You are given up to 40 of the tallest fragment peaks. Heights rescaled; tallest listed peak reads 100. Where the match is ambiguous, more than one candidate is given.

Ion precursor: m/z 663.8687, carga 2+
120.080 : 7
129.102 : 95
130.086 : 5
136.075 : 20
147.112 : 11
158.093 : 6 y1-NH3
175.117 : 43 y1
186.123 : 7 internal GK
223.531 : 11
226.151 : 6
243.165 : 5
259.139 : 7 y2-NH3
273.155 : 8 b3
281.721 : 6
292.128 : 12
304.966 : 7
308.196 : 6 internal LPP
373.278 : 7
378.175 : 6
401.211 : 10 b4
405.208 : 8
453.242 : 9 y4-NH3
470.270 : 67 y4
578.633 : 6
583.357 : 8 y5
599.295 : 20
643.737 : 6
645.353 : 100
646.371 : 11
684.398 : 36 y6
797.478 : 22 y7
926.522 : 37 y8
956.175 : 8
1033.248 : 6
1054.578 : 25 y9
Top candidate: SGKQEITLPPTR (confident)
Mods: none
Monoisotopic mass: 1325.7303 Da
Error: -5.6 ppm
Intensity explained: 44%
Bonds covered: 7 of 11
Protein: Cell surface glycoprotein MUC18 (Mcam, Q8R2Y2)
Residues: 595-606
Organism: Mus musculus
Neutral mass: 1325.723 Da
Residues whose order the peaks leave open: S1-K3, P9-T11

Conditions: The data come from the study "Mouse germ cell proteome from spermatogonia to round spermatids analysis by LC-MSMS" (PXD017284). Origin (species): Mus musculus. Sample details: material: male germ cells; fraction: fraction 3. The proteins underwent trypsin digestion. The mass spectrometer used was Q Exactive HF, with HCD as the fragmentation method.